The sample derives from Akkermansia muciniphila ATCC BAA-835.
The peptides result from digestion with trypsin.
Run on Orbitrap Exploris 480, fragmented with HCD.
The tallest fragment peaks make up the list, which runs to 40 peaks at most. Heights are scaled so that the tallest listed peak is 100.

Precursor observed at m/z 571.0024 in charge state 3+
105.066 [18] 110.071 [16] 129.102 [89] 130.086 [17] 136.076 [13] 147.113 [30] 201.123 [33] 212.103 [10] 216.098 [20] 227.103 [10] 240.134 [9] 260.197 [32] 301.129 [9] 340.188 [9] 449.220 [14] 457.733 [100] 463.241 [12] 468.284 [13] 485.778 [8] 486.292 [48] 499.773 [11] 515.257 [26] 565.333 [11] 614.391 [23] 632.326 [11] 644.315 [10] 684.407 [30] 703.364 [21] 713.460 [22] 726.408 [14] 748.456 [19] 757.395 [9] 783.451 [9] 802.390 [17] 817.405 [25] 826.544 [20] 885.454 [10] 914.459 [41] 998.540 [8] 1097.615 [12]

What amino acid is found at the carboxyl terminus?
Lysine, K.

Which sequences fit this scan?
SQKHYLQLVKPELK
P(correct): 0.99

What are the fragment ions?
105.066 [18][none] 110.071 [16][imm. H] 129.102 [89][y1-H2O] 130.086 [17][y1-NH3] 136.076 [13][imm. Y] 147.113 [30][y1] 201.123 [33][none] 212.103 [10][none] 216.098 [20][b2] 227.103 [10][int. PE] 240.134 [9][none] 260.197 [32][y2] 301.129 [9][int. HY] 340.188 [9][int. PEL] 449.220 [14][none] 457.733 [100][none] 463.241 [12][b4-H2O] 468.284 [13][y4-H2O] 485.778 [8][none] 486.292 [48][y4] 499.773 [11][b8^2] 515.257 [26][none] 565.333 [11][prec-NH3^3] 614.391 [23][y5] 632.326 [11][none] 644.315 [10][b5] 684.407 [30][y11^2] 703.364 [21][none] 713.460 [22][y6] 726.408 [14][b12^2] 748.456 [19][y12^2] 757.395 [9][b6] 783.451 [9][none] 802.390 [17][none] 817.405 [25][none] 826.544 [20][y7] 885.454 [10][b7] 914.459 [41][none] 998.540 [8][b8] 1097.615 [12][b9]
Apparently also in the isolation window: DIPNAGDEALK [z=2] - y6 632.326, y7 703.364, y8 817.405, y9 914.459